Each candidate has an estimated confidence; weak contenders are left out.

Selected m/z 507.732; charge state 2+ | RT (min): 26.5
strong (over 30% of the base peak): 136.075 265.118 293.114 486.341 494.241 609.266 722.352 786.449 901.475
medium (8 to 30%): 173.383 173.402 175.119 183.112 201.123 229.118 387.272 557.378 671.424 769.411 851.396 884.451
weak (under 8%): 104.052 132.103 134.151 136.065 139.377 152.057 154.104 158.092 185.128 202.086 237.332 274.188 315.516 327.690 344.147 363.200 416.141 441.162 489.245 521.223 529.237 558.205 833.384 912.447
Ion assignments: y1 175.119, y3 363.200, y4 494.241, y5 609.266, y6 722.352, y7 851.396, b2 293.114, b4 521.223, y1-NH3 158.092, y7-H2O 833.384, a2 265.118, LD-CO internal 201.123, LD internal 229.118, immonium M 104.052, immonium Y 136.075
Leading candidate: YQ(deam)LDMSTR - very high, 99%
Molecular formula: C42H67N11O16S; Monoisotopic mass: 1013.4488 Da; Explained intensity: 53%; From protein: Uncharacterized protein (FEAC_18960, A0A0D8FVY4); Residues: 233-240; Species: Ferrimicrobium acidiphilum; Precursor neutral mass: 1013.449 Da

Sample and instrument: The sample was obtained from Ferrimicrobium acidiphilum DSM 19497. Conditions of this sample: run type: fraction series; strain: DSM 19497; material: cells; fraction: basic reverse phase fraction 05. The digesting enzyme was trypsin. Note that the data were acquired on Orbitrap Fusion with HCD fragmentation.